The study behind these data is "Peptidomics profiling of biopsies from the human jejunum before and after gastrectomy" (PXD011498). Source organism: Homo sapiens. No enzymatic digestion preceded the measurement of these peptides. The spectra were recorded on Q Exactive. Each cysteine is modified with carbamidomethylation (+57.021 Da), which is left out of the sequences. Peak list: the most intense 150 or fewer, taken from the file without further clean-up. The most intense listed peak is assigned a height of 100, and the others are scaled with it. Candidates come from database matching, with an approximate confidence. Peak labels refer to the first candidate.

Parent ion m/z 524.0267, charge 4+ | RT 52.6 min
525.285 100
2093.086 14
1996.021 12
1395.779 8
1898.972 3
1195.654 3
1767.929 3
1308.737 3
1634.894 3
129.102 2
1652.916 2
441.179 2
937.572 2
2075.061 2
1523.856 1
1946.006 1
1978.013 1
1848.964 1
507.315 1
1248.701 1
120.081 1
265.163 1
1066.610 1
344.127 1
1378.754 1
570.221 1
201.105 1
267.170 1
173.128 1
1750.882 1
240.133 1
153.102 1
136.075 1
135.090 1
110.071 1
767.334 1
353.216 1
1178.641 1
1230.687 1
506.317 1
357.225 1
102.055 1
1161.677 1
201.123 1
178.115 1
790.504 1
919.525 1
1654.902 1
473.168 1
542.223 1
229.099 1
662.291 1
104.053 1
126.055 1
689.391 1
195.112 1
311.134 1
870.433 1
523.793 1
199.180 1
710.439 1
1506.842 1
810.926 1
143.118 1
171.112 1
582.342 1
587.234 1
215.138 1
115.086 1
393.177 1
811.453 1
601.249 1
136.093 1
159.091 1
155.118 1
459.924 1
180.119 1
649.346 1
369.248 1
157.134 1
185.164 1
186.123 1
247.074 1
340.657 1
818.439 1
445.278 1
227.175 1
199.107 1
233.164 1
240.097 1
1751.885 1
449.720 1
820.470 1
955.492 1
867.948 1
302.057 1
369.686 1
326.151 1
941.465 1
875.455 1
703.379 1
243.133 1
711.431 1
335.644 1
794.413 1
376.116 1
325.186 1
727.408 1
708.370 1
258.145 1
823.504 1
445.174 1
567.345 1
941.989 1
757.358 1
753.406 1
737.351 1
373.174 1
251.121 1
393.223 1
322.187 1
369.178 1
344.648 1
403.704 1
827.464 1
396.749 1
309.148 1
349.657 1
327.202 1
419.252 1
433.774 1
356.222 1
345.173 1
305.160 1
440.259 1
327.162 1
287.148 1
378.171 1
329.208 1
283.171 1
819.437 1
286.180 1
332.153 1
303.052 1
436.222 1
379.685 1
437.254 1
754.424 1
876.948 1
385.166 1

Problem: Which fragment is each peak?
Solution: [(322.187, "y2 +RF"), (582.342, "y4 +IF"), (710.439, "y5 +K"), (433.774, "y6++ +R"), (937.572, "y7 +A"), (1066.610, "y8 +E"), (1195.654, "y9 +E"), (1308.737, "y10 +L"), (1395.779, "y11 +S"), (1523.856, "y12 +K"), (1652.916, "y13 +E"), (1767.929, "y14 +D"), (1898.972, "y15 +M"), (1996.021, "y16 +P"), (195.112, "b2 +PP"), (326.151, "b3 +M"), (441.179, "b4 +D"), (570.221, "b5 +E"), (393.177, "b7++ +KS"), (449.720, "b8++ +L"), (305.160, "y2-NH3"), (1378.754, "y11-NH3"), (1506.842, "y12-NH3"), (1634.894, "y13-H2O"), (818.439, "y13-NH3++"), (1978.013, "y16-H2O"), (340.657, "b6-H2O++"), (767.334, "b7-H2O"), (955.492, "b16-H2O++"), (542.223, "a5"), (2093.086, "p"), (173.128, "int SL-CO"), (201.105, "int PM-CO"), (201.123, "int SL"), (215.138, "int LE-CO"), (229.099, "int PM"), (240.133, "int EK-H2O"), (243.133, "int LE"), (247.074, "int MD"), (258.145, "int EK"), (327.162, "int EKS-H2O"), (344.127, "int PMD"), (345.173, "int EKS"), (373.174, "int DEK"), (376.116, "int MDE"), (473.168, "int PMDE"), (102.055, "imm(E)"), (104.053, "imm(M)"), (120.081, "imm(F)")]

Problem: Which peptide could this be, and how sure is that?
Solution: PPMDEKSLEEARKIFRF, probability 0.99

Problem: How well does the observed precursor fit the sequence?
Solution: Error in ppm: +0.1 (calculated m/z 524.0267).

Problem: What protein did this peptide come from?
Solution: Glutathione S-transferase A1 (GSTA1, P08263), residues 206 to 222; number of other genes with the same peptide: 1.